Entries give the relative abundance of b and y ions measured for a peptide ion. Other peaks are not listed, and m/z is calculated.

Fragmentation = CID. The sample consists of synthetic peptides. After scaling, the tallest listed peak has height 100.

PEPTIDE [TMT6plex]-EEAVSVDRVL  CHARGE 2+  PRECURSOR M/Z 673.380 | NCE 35
> 558.30 <100> "b8++"
> 959.49 <84> "b7"
> 387.27 <66> "y3"
> 559.29 <66> "b3"
> 658.36 <49> "b4"
> 607.83 <41> "b9++"
> 858.50 <37> "y8"
> 987.55 <26> "y9"
> 488.26 <25> "b2"
> 745.39 <19> "b5"
> 359.21 <16> "b1"
> 844.46 <15> "b6"
> 688.40 <13> "y6"
> 787.47 <11> "y7"
> 394.24 <6> "y7++"
> 601.37 <6> "y5"
> 344.70 <4> "y6++"
> 1115.59 <3> "b8"
> 231.17 <2> "y2"
> 301.19 <2> "y5++"
> 502.30 <1> "y4"

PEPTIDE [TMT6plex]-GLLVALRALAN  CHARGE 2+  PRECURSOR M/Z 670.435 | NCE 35
> 329.21 <100> "y6++"
> 604.41 <13> "b10++"
> 568.89 <7> "b9++"
> 612.43 <5> "b4"
> 513.36 <4> "b3"
> 683.47 <3> "b5"
> 400.28 <2> "b2"
> 512.35 <2> "b8++"
> 728.44 <2> "y7"
> 287.19 <1> "b1"
> 476.83 <1> "b7++"
> 796.55 <1> "b6"
> 827.51 <1> "y8"
> 940.59 <1> "y9"

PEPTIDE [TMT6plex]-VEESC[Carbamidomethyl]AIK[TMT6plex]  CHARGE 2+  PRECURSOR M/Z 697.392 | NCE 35
> 807.46 <100> "y5"
> 376.28 <97> "y1"
> 1065.54 <88> "y7"
> 1018.51 <79> "b7"
> 587.32 <75> "b3"
> 905.42 <74> "b6"
> 458.28 <67> "b2"
> 936.50 <67> "y6"
> 329.24 <41> "b1"
> 489.36 <39> "y2"
> 560.40 <39> "y3"
> 674.36 <35> "b4"
> 834.39 <32> "b5"
> 720.43 <31> "y4"
> 468.75 <27> "y6++"

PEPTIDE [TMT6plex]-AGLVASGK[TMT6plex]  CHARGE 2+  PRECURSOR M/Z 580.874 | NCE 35
> 591.37 <100> "y4"
> 570.38 <96> "b4"
> 471.31 <93> "b3"
> 690.43 <80> "y5"
> 520.33 <60> "y3"
> 860.54 <53> "y7"
> 641.42 <46> "b5"
> 433.30 <41> "y2"
> 376.28 <38> "y1"
> 358.23 <27> "b2"
> 301.21 <26> "b1"
> 728.45 <26> "b6"
> 803.52 <25> "y6"
> 345.72 <11> "y5++"
> 785.47 <11> "b7"
> 402.26 <3> "y6++"
> 296.19 <2> "y4++"
> 430.77 <1> "y7++"

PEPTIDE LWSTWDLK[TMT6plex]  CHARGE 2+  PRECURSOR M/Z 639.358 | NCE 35
> 604.39 <100> "y3"
> 978.55 <94> "y6"
> 376.28 <82> "y1"
> 790.47 <62> "y4"
> 489.36 <51> "y2"
> 300.17 <38> "b2"
> 891.51 <31> "y5"
> 789.36 <19> "b6"
> 902.44 <19> "b7"
> 582.82 <18> "y7++"
> 387.20 <14> "b3"
> 674.33 <14> "b5"
> 446.26 <9> "y5++"
> 488.25 <9> "b4"
> 395.74 <5> "y4++"

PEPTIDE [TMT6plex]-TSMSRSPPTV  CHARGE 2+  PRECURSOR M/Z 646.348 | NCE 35
> 413.24 <100> "y4"
> 587.81 <53> "b9++"
> 396.72 <44> "b5++"
> 879.46 <34> "b6"
> 961.48 <34> "y9"
> 440.23 <31> "b6++"
> 792.42 <28> "b5"
> 331.22 <16> "b1"
> 537.28 <16> "b8++"
> 549.29 <16> "b3"
> 636.32 <16> "b4"
> 316.19 <12> "y3"
> 743.40 <12> "y7"
> 874.45 <12> "y8"
> 418.25 <9> "b2"
> 500.27 <9> "y5"
> 488.76 <3> "b7++"

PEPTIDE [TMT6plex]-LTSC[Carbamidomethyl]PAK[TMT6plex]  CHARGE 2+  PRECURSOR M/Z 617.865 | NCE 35
> 544.37 <100> "y3"
> 892.48 <86> "y6"
> 376.28 <62> "y1"
> 691.36 <52> "b4"
> 791.43 <49> "y5"
> 343.25 <40> "b1"
> 704.40 <37> "y4"
> 444.30 <26> "b2"
> 531.33 <26> "b3"
> 859.45 <21> "b6"
> 447.31 <11> "y2"
> 352.70 <3> "y4++"
> 788.42 <2> "b5"
> 396.22 <1> "y5++"

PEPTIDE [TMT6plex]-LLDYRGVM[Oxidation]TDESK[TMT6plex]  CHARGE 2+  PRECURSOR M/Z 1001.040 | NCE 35
> 715.86 <100> "y10++"
> 571.37 <71> "b3"
> 592.35 <71> "y3"
> 463.31 <29> "y2"
> 890.53 <29> "b5"
> 1409.73 <29> "b10"
> 1430.71 <29> "y10"
> 947.55 <14> "b6"

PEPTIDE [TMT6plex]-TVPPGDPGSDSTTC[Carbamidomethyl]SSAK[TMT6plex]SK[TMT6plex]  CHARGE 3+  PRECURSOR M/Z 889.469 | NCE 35
> 935.98 <100> "y14++"
> 1119.06 <40> "y18++"
> 796.44 <33> "b6"
> 757.92 <19> "y10++"
> 430.29 <14> "b2"
> 858.95 <10> "y12++"
> 331.22 <5> "b1"
> 1070.53 <4> "y17++"
> 1022.01 <3> "y16++"
> 1152.57 <3> "b10"
> 1168.59 <3> "y19++"
> 463.31 <2> "y2"
> 714.40 <2> "y9++"
> 820.57 <2> "y3"
> 1065.67 <2> "y6"
> 1514.82 <2> "y10"
> 376.28 <1> "y1"
> 533.34 <1> "y6++"
> 613.35 <1> "y7++"
> 663.88 <1> "y8++"
> 815.43 <1> "y11++"
> 978.63 <1> "y5"
> 993.50 <1> "y15++"
> 1102.55 <1> "b18++"
> 1225.70 <1> "y7"
> 1326.75 <1> "y8"
> 1870.96 <1> "y14"

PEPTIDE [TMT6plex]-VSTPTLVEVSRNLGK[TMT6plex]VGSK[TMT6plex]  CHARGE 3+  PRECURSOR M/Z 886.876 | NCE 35
> 1165.69 <100> "y18++"
> 1071.65 <82> "y16++"
> 866.53 <73> "y12++"
> 1242.71 <43> "b10"
> 802.01 <28> "y11++"
> 376.28 <22> "y1"
> 813.47 <21> "b13++"
> 1056.61 <19> "b8"
> 329.24 <15> "b1"
> 517.32 <15> "b3"
> 828.50 <15> "b6"
> 715.42 <13> "b5"
> 927.57 <13> "b7"
> 1020.61 <13> "b15++"
> 1033.68 <13> "y6"
> 1122.18 <13> "y17++"
> 1142.18 <13> "b18++"
> 416.27 <12> "b2"
> 520.33 <12> "y3"
> 1070.15 <12> "b16++"
> 699.91 <10> "b11++"
> 752.47 <9> "y10++"
> 841.99 <9> "b14++"
> 619.40 <7> "y4"
> 756.93 <7> "b12++"
> 916.06 <7> "y13++"
> 972.60 <7> "y14++"
> 1146.76 <7> "y7"
> 1260.80 <7> "y8"
> 708.96 <6> "y9++"
> 976.66 <6> "y5"
> 1155.68 <6> "b9"
> 630.91 <4> "y8++"
> 1023.13 <4> "y15++"
> 1098.66 <4> "b17++"
> 614.37 <3> "b4"
> 1398.82 <3> "b11"
> 463.31 <1> "y2"
> 488.83 <1> "y5++"
> 573.88 <1> "y7++"
> 1503.94 <1> "y10"

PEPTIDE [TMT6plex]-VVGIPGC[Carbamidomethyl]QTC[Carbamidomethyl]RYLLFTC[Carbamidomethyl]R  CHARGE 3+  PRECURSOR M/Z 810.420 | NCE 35
> 1051.01 <100> "y17++"
> 1001.48 <52> "y16++"
> 598.41 <46> "b4"
> 485.33 <36> "b3"
> 916.42 <36> "y14++"
> 924.00 <30> "b14++"
> 867.46 <29> "b13++"
> 696.35 <27> "y5"
> 759.37 <22> "y11++"
> 997.53 <21> "b15++"
> 1128.07 <21> "b17++"
> 729.38 <20> "b11++"
> 972.50 <20> "y7"
> 1128.60 <20> "y8"
> 329.24 <19> "b1"
> 583.27 <13> "y4"
> 752.49 <12> "b6"
> 428.31 <11> "b2"
> 1048.06 <10> "b16++"
> 695.47 <9> "b5"
> 486.75 <7> "y7++"
> 644.82 <6> "y9++"
> 912.52 <6> "b7"
> 436.20 <4> "y3"
> 1040.58 <4> "b8"
> 1141.62 <4> "b9"
> 564.80 <3> "y8++"
> 839.39 <3> "y12++"
> 335.15 <2> "y2"
> 1389.68 <2> "y10"
> 1288.63 <1> "y9"

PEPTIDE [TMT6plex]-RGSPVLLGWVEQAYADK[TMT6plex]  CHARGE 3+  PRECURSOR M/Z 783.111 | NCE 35
> 712.42 <100> "b11++"
> 376.28 <93> "y1"
> 725.40 <92> "y4"
> 811.96 <80> "b13++"
> 562.34 <63> "y3"
> 929.01 <53> "b15++"
> 893.50 <49> "b14++"
> 1053.54 <47> "y7"
> 986.53 <45> "b16++"
> 796.44 <44> "y5"
> 647.90 <43> "b10++"
> 598.36 <41> "b9++"
> 726.45 <34> "b5"
> 491.30 <32> "y2"
> 505.32 <28> "b8++"
> 924.50 <28> "y6"
> 754.90 <23> "y11++"
> 1009.64 <21> "b8"
> 698.36 <14> "y10++"
> 776.45 <14> "b12++"
> 839.53 <14> "b6"
> 952.61 <14> "b7"
> 1152.61 <12> "y8"
> 1195.71 <11> "b9"
> 1294.78 <11> "b10"
> 576.81 <9> "y8++"
> 981.53 <8> "y16++"
> 420.27 <7> "b6++"
> 1395.71 <6> "y10"
> 1423.83 <6> "b11"
> 530.32 <5> "b3"
> 669.85 <5> "y9++"
> 462.75 <4> "y6++"
> 627.38 <4> "b4"
> 909.50 <4> "y14++"
> 386.27 <3> "b1"
> 527.27 <3> "y7++"
> 363.21 <2> "y4++"
> 363.73 <2> "b5++"
> 443.29 <2> "b2"
> 860.98 <2> "y13++"
> 1338.69 <2> "y9"
> 1622.92 <2> "b13"
> 314.19 <1> "b4++"
> 398.72 <1> "y5++"
> 1508.79 <1> "y11"

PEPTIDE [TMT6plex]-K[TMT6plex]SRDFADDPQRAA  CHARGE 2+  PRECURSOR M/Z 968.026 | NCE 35
> 542.30 <100> "y5"
> 1393.75 <82> "b8"
> 1278.72 <46> "b7"
> 657.33 <25> "y6"
> 945.59 <11> "b4"
> 990.46 <10> "y9"
> 887.98 <6> "b11++"
> 697.38 <5> "b8++"
> 923.50 <4> "b12++"
> 830.56 <3> "b3"
> 1105.49 <3> "y10"
> 1261.59 <3> "y11"
> 639.86 <2> "b7++"
> 1163.69 <2> "b6"
> 587.43 <1> "b1"